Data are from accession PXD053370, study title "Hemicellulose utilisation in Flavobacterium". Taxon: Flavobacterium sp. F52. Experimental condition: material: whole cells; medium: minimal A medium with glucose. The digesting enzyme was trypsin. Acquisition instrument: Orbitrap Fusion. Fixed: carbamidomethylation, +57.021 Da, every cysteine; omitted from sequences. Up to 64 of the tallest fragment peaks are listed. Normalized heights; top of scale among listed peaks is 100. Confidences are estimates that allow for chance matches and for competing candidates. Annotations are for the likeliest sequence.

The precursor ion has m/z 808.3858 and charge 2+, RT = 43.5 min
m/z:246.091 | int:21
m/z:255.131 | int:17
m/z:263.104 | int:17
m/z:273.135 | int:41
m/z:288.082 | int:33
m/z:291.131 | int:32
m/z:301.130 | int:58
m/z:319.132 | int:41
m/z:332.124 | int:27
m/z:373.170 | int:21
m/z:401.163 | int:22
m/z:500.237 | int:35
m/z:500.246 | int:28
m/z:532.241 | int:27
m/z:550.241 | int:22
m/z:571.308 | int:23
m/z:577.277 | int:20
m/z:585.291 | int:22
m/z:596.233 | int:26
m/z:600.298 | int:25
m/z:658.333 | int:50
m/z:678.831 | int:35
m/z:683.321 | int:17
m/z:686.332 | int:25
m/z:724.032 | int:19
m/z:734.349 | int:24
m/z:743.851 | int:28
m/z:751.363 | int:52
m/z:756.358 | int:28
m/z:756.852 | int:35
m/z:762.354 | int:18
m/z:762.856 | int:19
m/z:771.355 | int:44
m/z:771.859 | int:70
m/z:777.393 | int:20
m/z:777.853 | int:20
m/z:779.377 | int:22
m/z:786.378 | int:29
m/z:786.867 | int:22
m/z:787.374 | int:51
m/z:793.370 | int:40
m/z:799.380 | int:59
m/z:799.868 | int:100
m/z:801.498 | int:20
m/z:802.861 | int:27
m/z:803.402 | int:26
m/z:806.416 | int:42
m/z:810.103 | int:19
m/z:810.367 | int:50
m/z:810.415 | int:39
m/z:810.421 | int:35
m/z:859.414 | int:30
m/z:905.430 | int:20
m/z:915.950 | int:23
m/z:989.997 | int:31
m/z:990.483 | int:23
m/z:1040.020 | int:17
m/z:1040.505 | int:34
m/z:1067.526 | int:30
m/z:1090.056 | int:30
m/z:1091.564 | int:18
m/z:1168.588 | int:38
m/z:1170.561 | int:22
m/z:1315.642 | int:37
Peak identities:
273.135 → a_2
301.130 → b_2
658.333 → y_10^2
751.363 → y_11^2
799.380 → prec-18^2
799.868 → prec-17^2
806.416 → y_6
810.367 → b_6
1067.526 → y_8
1168.588 → y_9
1315.642 → y_10
Best match: NWFTNFHFDFIK
Assignment confidence: 90%
Mods: none; Formula: C81H102N18O18; Monoisotopic mass: 1614.7619 Da; Precursor error: -3.0 ppm; Bonds covered: 5 of 11; Precursor neutral mass: 1614.757 Da